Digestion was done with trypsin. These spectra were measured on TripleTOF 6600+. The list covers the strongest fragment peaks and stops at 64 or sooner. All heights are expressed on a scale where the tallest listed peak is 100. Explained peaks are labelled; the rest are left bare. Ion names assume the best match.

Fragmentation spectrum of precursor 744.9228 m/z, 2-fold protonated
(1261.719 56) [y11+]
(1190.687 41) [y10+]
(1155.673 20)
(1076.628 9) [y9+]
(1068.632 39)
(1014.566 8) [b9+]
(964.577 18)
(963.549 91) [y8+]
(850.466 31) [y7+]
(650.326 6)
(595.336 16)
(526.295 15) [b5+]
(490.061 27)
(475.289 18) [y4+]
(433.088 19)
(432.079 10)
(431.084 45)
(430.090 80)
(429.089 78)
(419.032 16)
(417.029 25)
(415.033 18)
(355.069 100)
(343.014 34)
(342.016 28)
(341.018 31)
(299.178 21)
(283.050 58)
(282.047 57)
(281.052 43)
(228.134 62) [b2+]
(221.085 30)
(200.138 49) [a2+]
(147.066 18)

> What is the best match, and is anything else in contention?
NLANIIEFVLTNK (prob. 99%)

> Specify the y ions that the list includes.
y4, y7, y8, y9, y10 and y11.

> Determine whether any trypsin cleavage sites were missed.
No.